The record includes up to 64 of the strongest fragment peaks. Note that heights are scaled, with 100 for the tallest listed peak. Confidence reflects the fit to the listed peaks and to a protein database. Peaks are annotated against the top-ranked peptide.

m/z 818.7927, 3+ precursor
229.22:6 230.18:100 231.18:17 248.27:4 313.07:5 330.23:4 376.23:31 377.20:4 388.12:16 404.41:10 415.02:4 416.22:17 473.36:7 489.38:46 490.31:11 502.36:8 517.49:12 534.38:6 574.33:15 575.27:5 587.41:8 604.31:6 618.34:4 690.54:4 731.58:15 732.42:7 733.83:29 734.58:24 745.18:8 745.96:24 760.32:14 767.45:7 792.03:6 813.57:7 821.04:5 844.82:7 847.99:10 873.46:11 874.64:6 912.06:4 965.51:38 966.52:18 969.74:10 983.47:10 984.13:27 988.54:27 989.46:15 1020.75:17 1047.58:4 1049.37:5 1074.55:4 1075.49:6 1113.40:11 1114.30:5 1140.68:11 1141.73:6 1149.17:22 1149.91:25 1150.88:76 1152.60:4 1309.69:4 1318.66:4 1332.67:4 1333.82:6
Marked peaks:
m/z 376.23: y1
m/z 377.20: y1 13C
m/z 416.22: b1
m/z 489.38: y2
m/z 490.31: y2 13C
m/z 574.33: b3
m/z 575.27: b3 13C
m/z 587.41: y3-17
m/z 604.31: y3
m/z 690.54: y8^2
m/z 733.83: y9^2
m/z 760.32: b4
m/z 767.45: y4
m/z 847.99: y11^2
m/z 873.46: b5
m/z 874.64: b5 13C
m/z 965.51: y6
m/z 966.52: y6 13C
m/z 969.74: y13^2
m/z 983.47: b13^2
m/z 988.54: b6
m/z 989.46: b6 13C
m/z 1075.49: b7
Possible sequences: {"[TMT6plex]-WTGWLDSGK[TMT6plex]PTYDIK[TMT6plex]": "almost certain, 99%"}
Mods: a TMT 6/10/11-plex tag on the N-terminus, a TMT 6/10/11-plex tag on K9 and a TMT 6/10/11-plex tag on K15
Chemical formula: C107[13C]12H179N22[15N]3O30
Calculated monoisotopic mass: 2453.3563 Da
Error: -0.0 ppm
Bond coverage: 12 of 14
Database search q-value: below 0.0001
From protein: Mucin-2 (Muc2, Q80Z19)
Protein positions: 2877-2891
Neutral mass: 2453.356 Da
Stretches of unproven order: G8-K9, P10-T11

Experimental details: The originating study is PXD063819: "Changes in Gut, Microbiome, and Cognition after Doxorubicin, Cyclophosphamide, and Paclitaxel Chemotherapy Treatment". In terms of species, the sample is from Mus musculus. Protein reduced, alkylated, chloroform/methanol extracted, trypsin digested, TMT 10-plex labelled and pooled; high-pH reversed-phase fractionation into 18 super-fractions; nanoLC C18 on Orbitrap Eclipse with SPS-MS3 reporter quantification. Proteins were cut into peptides with trypsin. Mass spectrometer used: Orbitrap Eclipse. Fragment masses are of low resolution, good to about 0.5 m/z.